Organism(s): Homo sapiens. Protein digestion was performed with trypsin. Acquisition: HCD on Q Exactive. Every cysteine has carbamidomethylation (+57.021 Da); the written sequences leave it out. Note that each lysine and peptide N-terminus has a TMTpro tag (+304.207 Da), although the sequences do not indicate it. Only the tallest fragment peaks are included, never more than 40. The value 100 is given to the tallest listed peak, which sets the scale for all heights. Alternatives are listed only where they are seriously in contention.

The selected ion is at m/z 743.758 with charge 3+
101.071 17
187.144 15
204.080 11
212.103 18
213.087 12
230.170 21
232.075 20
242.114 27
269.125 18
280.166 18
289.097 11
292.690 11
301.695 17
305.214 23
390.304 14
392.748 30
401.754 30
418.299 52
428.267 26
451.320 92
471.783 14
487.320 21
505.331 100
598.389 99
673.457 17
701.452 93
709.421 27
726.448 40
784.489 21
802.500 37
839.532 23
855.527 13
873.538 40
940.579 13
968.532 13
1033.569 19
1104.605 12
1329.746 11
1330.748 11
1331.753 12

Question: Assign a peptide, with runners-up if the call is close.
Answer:
1) LSPVTACAGQTLQFK 0.99

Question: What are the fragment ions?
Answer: imm. Q 101.071, int AC-CO 204.080, int AC 232.075, int CAG 289.097, whole tag 305.214, a_1 390.304, b_1 418.299, y_1 451.320, b_2-H2O 487.320, b_2 505.331, y_2 598.389, a_4 673.457, b_4 701.452, y_3-NH3 709.421, y_3 726.448, b_5-H2O 784.489, b_5 802.500, y_4 839.532, b_6-H2O 855.527, b_6 873.538, y_5 940.579, b_7 1033.569, b_8 1104.605

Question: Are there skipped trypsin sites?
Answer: No, none.

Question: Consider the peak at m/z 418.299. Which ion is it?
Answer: The m/z 418.299 peak is b_1, meaning the first residue (L), charge 1+.